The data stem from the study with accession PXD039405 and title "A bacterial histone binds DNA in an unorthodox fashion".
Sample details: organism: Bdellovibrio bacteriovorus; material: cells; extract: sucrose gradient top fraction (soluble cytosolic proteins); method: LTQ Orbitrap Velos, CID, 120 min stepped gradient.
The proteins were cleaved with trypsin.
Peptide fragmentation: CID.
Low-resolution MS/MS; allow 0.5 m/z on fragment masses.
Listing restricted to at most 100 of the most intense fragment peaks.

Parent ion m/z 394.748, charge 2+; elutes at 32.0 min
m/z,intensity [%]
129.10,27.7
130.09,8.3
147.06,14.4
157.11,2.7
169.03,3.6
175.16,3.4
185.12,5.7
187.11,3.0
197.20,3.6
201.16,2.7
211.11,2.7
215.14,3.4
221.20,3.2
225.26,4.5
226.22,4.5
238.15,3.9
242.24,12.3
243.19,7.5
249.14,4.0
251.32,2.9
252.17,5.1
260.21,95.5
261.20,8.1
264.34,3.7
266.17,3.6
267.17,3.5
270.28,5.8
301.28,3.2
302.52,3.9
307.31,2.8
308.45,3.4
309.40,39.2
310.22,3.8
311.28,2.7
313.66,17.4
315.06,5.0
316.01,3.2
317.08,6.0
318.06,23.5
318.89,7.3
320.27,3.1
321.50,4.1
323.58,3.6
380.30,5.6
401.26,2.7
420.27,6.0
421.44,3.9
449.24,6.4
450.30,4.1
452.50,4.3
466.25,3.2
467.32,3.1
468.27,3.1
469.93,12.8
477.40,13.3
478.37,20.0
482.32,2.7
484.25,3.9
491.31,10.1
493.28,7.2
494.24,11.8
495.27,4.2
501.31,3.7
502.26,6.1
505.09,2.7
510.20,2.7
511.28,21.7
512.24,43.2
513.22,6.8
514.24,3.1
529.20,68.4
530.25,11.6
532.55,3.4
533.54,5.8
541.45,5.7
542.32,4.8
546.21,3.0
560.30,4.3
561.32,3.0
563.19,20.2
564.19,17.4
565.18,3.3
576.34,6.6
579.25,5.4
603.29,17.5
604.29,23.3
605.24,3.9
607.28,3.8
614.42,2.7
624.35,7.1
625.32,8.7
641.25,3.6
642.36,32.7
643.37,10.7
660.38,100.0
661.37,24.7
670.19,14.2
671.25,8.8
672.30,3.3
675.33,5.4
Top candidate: KGTLELK (90%)
Mods: none | Formula: C35H65N9O11 | Theoretical neutral mass: 787.4804 Da | Explained intensity: 49% | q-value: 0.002 | From protein: Elongation factor G 1 (fusA1, Q6MJ13) | Protein positions: 252-258 | Species: Bdellovibrio bacteriovorus | Neutral mass: 787.481 Da | Order not shown by the fragments: L4-E5
Explained peaks: 147.06 [y1], 260.21 [y2], 502.26 [y4], 603.29 [y5], 660.38 [y6], 529.20 [b5], 642.36 [b6], 129.10 [y1-H2O], 242.24 [y2-H2O], 484.25 [y4-H2O], 169.03 [b2-NH3], 511.28 [b5-H2O], 512.24 [b5-NH3], 624.35 [b6-H2O], 625.32 [b6-NH3], 513.22 [b5-NH3 M+1], 530.25 [b5 M+1], 661.37 [y6 M+1]